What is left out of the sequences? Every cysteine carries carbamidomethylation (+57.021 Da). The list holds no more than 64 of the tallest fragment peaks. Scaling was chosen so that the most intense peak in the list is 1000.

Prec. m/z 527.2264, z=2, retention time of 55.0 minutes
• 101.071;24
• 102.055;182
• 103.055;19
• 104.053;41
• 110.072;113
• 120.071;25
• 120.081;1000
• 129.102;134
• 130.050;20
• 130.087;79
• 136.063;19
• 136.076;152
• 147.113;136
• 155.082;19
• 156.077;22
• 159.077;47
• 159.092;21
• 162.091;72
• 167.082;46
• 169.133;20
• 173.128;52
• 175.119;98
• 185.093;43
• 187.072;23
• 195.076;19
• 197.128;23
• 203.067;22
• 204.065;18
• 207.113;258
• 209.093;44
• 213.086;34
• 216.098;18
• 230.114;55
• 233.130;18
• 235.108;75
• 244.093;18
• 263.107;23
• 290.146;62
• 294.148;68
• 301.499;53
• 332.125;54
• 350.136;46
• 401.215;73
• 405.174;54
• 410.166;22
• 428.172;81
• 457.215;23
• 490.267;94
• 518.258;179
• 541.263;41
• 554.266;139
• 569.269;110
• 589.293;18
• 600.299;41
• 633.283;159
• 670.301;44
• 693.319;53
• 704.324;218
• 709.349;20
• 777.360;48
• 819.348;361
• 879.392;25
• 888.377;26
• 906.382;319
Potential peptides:
1. FSDADIDRD 99%
Mods: none; Elemental formula: C43H64N12O19; Theoretical neutral mass: 1052.4411 Da; Mass error: -2.7 ppm; Bonds covered: 7 of 8; Protein: SGT1 homolog, MIS12 kinetochore complex assembly cochaperone (SUGT1, A0A8V0X843); Protein positions: 11-19; Protein's organism: Gallus gallus; Neutral mass: 1052.438 Da; Termini: one end was not made by the enzyme
Assignments: 120.08 = immonium F | 159.08 = internal DA-CO | 187.07 = internal DA | 203.07 = internal SD | 207.11 = a(2) | 235.11 = b(2) | 290.15 = y(2) | 332.13 = b(3)-H2O | 350.14 = b(3) | 405.17 = y(3) | 518.26 = y(4) | 633.28 = y(5) | 704.32 = y(6) | 819.35 = y(7) | 888.38 = y(8)-H2O | 906.38 = y(8)

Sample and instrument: Sample details: organism: Gallus gallus; fraction: high-pH fraction 7. Proteins were digested with trypsin. Acquisition: HCD on Q Exactive.